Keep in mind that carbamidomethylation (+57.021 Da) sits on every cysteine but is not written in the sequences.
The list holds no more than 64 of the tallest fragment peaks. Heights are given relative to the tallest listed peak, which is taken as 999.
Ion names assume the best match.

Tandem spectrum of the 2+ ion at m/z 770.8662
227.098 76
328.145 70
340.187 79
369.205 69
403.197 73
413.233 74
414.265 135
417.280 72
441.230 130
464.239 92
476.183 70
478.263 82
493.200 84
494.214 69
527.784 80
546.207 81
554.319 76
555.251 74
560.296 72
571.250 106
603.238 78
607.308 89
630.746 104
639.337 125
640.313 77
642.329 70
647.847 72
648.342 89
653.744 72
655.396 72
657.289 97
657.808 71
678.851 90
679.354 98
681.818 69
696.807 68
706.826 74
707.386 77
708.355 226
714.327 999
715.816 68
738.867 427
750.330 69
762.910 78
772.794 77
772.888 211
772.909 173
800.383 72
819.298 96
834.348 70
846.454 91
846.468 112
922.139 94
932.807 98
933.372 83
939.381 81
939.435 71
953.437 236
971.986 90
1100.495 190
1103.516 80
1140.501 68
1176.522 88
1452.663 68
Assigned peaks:
ion	m/z
y4	478.263
y5 +E	607.308
y6 +T	708.355
y8 +NM	953.437
y9 +F	1100.495
y12(2+) +PET	714.327
b3 +IPE	340.187
b4 +T	441.230
y4-64	414.265
y11-17(2+)	657.289
precursor-64(2+)	738.867
Candidates:
- IPETFNMTEIM[Oxidation]AK 99%
Modified residues: oxidation on M11
Chemical formula: C67H109N15O22S2
Monoisotopic mass: 1539.7313 Da
Mass error: -8.7 ppm
Bonds covered: 7 of 12
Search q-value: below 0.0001
Measured neutral mass: 1539.718 Da

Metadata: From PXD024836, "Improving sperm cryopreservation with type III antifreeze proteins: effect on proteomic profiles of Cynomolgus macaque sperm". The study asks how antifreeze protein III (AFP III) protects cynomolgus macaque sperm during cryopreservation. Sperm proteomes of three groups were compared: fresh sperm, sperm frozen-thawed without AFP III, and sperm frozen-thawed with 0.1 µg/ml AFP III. Experimental condition: organism: Macaca fascicularis; material: sperm. Protease used: trypsin. Acquisition was done on timsTOF Pro.